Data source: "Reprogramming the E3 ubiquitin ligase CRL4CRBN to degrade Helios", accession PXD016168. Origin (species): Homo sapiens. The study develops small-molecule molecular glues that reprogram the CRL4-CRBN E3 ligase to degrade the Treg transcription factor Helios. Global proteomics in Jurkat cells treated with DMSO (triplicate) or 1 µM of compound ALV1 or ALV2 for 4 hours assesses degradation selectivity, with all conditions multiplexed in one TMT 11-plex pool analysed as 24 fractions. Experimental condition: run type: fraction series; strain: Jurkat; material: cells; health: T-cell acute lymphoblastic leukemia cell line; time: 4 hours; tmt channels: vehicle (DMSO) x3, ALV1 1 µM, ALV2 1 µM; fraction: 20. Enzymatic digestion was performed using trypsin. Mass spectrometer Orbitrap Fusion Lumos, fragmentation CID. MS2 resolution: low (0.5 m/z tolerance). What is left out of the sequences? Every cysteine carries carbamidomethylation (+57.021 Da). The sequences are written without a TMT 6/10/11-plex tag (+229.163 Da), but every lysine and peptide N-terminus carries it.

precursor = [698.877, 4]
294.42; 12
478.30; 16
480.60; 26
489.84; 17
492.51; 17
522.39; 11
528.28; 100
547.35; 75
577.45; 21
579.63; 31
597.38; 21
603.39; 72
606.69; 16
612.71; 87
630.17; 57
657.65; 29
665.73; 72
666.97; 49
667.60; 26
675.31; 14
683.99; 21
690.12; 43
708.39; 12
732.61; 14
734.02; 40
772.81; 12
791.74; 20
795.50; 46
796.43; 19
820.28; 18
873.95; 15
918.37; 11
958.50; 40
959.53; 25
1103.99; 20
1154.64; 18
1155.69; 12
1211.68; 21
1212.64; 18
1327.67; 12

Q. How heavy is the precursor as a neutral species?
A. 2791.479 Da, where the mass equals 4 times (m/z − 1.00728).

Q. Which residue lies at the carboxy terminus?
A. It is arginine (R).

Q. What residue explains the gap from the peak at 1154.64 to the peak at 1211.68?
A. Subtraction gives 57.04, which matches the residue mass of glycine (G) (57.02).

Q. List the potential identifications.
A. KPVVTFQAHDGPVYSMVSTDR - high

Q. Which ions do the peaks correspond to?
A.
* 478.30 = y4
* 577.45 = y5
* 708.39 = y6
* 795.50 = y7
* 958.50 = y8
* 1154.64 = y10
* 1211.68 = y11
* 732.61 = y13++
* 1103.99 = y20++
* 294.42 = b1++
* 492.51 = b5++
* 630.17 = b7++
* 665.73 = b8++
* 734.02 = b9++
* 791.74 = b10++
* 528.28 = b10+++
* 820.28 = b11++
* 547.35 = b11+++
* 579.63 = b12+++
* 918.37 = b13++
* 612.71 = b13+++
* 772.81 = b17+++
* 597.38 = y11-H2O++
* 667.60 = b2-NH3
* 606.69 = y11++ or b13-H2O+++
* 796.43 = y7 iso1
* 959.53 = y8 iso1
* 1155.69 = y10 iso1
* 1212.64 = y11 iso1

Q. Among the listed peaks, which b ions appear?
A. b1, b5, b7, b8, b9, b10, b11, b12, b13 and b17.